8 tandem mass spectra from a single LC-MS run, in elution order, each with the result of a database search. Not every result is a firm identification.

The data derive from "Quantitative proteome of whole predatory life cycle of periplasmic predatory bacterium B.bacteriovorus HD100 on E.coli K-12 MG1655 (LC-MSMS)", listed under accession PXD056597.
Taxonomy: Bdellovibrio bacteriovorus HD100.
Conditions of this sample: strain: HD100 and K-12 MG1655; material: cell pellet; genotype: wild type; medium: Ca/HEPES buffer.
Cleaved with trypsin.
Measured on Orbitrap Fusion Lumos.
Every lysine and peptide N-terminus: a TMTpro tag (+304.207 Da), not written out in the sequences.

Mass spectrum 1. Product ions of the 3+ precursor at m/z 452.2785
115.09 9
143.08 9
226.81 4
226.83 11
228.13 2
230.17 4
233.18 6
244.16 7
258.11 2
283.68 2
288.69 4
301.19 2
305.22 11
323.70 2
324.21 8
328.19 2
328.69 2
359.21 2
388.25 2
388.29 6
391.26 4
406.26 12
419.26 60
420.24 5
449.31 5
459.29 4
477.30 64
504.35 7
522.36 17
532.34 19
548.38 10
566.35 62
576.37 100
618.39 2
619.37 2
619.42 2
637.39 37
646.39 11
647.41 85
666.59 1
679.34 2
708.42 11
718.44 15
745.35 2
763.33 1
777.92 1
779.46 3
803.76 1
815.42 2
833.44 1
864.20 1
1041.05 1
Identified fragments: 115.09 = int(AA-CO), 143.08 = int(AA), 258.11 = int(AAD), 283.68 = y2++, 305.22 = cleaved tag, 406.26 = b1, 449.31 = a2, 459.29 = b2-H2O, 477.30 = b2, 548.38 = a3, 566.35 = y2, 576.37 = b3, 619.37 = y3-H2O, 637.39 = y3, 647.41 = b4, 708.42 = y4, 718.44 = b5, 779.46 = y5
Candidate peptides:
  TAVAAADK (confidence 0.99)
Molecular formula: C47[13C]14H105N11[15N]4O18
Error: +1.7 ppm
Matched intensity: 68%
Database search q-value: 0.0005
Source protein: Serine protease, subtilase family (Bd2269, Q6MKV8)
Position in protein: 270-277
Organism: Bdellovibrio bacteriovorus
Measured neutral mass: 1353.814 Da

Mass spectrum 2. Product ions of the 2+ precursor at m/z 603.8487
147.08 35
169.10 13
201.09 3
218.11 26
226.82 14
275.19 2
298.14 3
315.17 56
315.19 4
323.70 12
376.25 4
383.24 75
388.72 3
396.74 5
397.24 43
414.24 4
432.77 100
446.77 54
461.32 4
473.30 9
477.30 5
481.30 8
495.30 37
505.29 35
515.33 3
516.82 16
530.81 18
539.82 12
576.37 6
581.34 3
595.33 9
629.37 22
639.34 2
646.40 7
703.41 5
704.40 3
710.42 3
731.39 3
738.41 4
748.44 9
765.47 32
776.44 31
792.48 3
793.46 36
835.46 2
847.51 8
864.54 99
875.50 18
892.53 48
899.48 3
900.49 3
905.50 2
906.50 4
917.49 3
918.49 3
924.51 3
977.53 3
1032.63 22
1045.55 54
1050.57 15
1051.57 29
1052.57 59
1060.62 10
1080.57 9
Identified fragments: 147.08 = y1, 169.10 = int(PA), 201.09 = y2-NH3, 218.11 = y2, 298.14 = y3-NH3, 315.17 = y3, 388.72 = b4-NH3++, 397.24 = b4++, 414.24 = y4, 446.77 = b5++, 461.32 = b1, 495.30 = b6++, 515.33 = b2-NH3, 530.81 = b7++, 595.33 = precursor-NH3++, 629.37 = b3-NH3, 646.40 = b3, 765.47 = a4, 776.44 = b4-NH3, 793.46 = b4, 864.54 = a5, 875.50 = b5-NH3, 892.53 = b5, 1032.63 = a7, 1060.62 = b7
Candidate peptides:
  RANFVPAQ (confidence 0.99)
Molecular formula: C48[13C]7H88N14[15N]2O14
Error: -1.1 ppm
Matched intensity: 54%
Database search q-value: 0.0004
Source protein: Peptidoglycan-associated lipoprotein (pal, Q6MQ51)
Position in protein: 161-168
Organism: Bdellovibrio bacteriovorus
Measured neutral mass: 1205.683 Da

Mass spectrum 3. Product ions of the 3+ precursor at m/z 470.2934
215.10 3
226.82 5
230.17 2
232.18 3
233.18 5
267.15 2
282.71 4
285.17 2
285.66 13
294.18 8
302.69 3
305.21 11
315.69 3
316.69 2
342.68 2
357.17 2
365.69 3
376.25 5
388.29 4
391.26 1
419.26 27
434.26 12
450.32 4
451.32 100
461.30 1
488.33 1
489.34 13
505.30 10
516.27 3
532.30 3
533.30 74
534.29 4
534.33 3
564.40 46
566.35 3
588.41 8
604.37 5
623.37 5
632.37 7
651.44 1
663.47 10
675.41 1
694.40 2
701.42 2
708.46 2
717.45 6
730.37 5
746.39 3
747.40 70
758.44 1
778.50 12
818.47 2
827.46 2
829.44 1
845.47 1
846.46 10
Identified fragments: 282.71 = y2++, 305.21 = cleaved tag, 434.26 = b1, 451.32 = y1, 564.40 = y2, 651.44 = y3, 701.42 = b4, 708.46 = y4, 758.44 = b5, 827.46 = b6-H2O, 845.47 = b6
Candidate peptides:
  EVPAGSLK (confidence 0.95)
Molecular formula: C51[13C]14H111N11[15N]4O18
Error: +0.1 ppm
Matched intensity: 33%
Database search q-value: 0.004
Source protein: Trigger factor (tig, Q6MH01)
Position in protein: 426-433
Organism: Bdellovibrio bacteriovorus
Measured neutral mass: 1407.858 Da

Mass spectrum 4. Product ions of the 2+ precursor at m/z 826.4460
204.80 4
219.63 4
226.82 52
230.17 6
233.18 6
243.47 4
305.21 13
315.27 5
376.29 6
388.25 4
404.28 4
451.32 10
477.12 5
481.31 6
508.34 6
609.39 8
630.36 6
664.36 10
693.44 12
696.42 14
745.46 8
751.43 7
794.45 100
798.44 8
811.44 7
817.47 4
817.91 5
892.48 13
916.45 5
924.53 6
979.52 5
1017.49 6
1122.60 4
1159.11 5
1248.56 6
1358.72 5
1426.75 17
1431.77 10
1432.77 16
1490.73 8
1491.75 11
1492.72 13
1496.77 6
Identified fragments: 305.21 = cleaved tag, 451.32 = y1, 508.34 = y2, 609.39 = y3, 664.36 = b3-CH4SO, 696.42 = y4, 794.45 = precursor-CH4SO++, 811.44 = y5, 892.48 = b5-CH4SO, 924.53 = y6
Candidate peptides:
  M[+15.9949]FELDSTGK (confidence 0.65)
  M[+15.9949]FEIDSTGK (confidence 0.25)
These differ only by I and L, which have the same mass.
Measured neutral mass: 1650.877 Da

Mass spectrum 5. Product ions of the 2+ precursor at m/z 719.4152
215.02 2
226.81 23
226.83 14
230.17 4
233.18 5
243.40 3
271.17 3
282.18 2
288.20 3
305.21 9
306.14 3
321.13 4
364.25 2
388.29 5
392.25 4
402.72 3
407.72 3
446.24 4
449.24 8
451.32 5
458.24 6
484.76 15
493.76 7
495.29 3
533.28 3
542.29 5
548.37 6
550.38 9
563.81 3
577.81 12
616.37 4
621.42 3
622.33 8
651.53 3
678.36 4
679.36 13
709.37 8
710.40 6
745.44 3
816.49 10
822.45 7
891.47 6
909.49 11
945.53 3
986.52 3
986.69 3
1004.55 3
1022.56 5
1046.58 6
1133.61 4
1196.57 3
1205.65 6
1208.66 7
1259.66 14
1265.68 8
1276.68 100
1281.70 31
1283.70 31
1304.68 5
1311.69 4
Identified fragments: 271.17 = y2-NH3, 288.20 = y2, 305.21 = cleaved tag, 364.25 = a1, 392.25 = b1, 616.37 = y5, 622.33 = b3, 709.37 = b4, 710.40 = precursor-H2O++, 816.49 = y7, 822.45 = b5, 891.47 = b6-H2O, 909.49 = b6, 945.53 = y8, 1004.55 = b7-H2O, 1022.56 = b7, 1046.58 = y9
Candidate peptides:
  STESLSLQLR (confidence 0.99)
Molecular formula: C55[13C]7H109N15[15N]2O21
Error: -0.1 ppm
Matched intensity: 20%
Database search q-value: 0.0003
Source protein: histidine kinase (ragB, Q6MHZ1)
Position in protein: 158-167
Organism: Bdellovibrio bacteriovorus
Measured neutral mass: 1436.816 Da

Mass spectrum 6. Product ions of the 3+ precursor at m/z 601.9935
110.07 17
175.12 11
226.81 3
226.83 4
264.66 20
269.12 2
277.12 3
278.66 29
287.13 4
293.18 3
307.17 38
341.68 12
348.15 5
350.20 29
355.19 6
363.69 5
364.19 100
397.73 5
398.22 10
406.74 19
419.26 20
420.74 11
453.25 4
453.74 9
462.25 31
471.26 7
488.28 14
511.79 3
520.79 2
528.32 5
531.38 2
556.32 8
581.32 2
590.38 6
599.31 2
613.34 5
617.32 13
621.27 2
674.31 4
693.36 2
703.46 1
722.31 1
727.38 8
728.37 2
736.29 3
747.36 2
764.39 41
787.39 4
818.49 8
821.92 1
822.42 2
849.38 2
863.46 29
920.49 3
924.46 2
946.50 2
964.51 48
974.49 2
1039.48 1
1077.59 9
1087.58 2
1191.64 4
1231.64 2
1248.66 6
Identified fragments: 110.07 = imm H, 175.12 = y1, 277.12 = int(FE), 278.66 = b3++, 287.13 = y2-NH3, 307.17 = b4++, 348.15 = int(FEA), 355.19 = b5-H2O++, 364.19 = b5++, 419.26 = b2, 420.74 = b6++, 462.25 = b7-H2O++, 471.26 = b7++, 488.28 = y4, 511.79 = b8-H2O++, 520.79 = b8++, 528.32 = a3, 556.32 = b3, 599.31 = y5-H2O, 613.34 = b4, 617.32 = y5, 693.36 = y12++, 727.38 = b5, 747.36 = y6-NH3, 764.39 = y6, 863.46 = y7, 946.50 = y8-H2O, 964.51 = y8, 1077.59 = y9, 1191.64 = y10, 1231.64 = y11-NH3, 1248.66 = y11
Candidate peptides:
  GGHGNITVFEALER (confidence 0.99)
Molecular formula: C73[13C]7H127N21[15N]2O24
Error: -0.7 ppm
Matched intensity: 73%
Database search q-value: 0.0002
Source protein: Penicillin-binding protein (Bd2460, Q6MKD9)
Position in protein: 380-393
Organism: Bdellovibrio bacteriovorus
Measured neutral mass: 1802.959 Da

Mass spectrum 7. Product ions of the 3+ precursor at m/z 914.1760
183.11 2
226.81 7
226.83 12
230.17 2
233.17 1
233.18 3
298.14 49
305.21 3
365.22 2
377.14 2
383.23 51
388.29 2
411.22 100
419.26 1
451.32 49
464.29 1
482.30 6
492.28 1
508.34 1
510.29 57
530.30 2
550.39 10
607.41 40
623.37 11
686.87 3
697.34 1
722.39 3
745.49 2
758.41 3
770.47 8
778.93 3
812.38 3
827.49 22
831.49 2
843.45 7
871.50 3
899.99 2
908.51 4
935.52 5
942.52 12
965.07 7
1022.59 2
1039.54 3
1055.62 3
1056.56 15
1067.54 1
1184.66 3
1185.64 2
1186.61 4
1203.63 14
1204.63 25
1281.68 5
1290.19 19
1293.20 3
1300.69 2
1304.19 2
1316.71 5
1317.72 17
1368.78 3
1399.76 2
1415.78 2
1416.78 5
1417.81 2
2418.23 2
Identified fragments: 305.21 = cleaved tag, 419.26 = b1, 530.30 = y4, 686.87 = b6++, 697.34 = b3, 722.39 = b7++, 758.41 = y6, 778.93 = b8++, 812.38 = b4, 843.45 = b9++, 871.50 = y7, 899.99 = b10++, 908.51 = precursor-NH3+++, 935.52 = b11++, 965.07 = y14++, 1022.59 = y15++, 1055.62 = y9, 1184.66 = y10, 1368.78 = y12
Candidate peptides:
  NYDDKQALELAIVENIQR (confidence 0.90)
Molecular formula: C108[13C]14H200N28[15N]4O38
Error: +0.3 ppm
Matched intensity: 9%
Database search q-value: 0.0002
Source protein: Chromosome partitioning protein (parB, Q6MGM0)
Position in protein: 150-167
Organism: Bdellovibrio bacteriovorus
Measured neutral mass: 2739.506 Da

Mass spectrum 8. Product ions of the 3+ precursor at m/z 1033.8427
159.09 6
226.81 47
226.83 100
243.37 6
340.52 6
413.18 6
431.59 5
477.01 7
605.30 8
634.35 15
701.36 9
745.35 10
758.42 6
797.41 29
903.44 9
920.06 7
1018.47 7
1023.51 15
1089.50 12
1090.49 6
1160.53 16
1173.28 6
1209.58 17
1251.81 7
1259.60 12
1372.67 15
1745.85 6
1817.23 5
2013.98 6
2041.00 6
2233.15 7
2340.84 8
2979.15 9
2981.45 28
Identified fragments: 159.09 = imm W, 413.18 = int(PEW), 634.35 = b3, 701.36 = y6, 797.41 = b4, 903.44 = y8, 1018.47 = y9, 1023.51 = b6, 1089.50 = y10, 1160.53 = y11, 1209.58 = b7, 1259.60 = y12, 1372.67 = b8
Candidate peptides:
  SQNYPEWYQQVIVAADMAENSPVR (confidence 0.90)
Molecular formula: C131[13C]7H208N34[15N]2O43S
Error: -1.0 ppm
Matched intensity: 36%
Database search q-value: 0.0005
Source protein: Proline--tRNA ligase (proS, Q6MIW2)
Position in protein: 11-34
Organism: Bdellovibrio bacteriovorus
Measured neutral mass: 3098.506 Da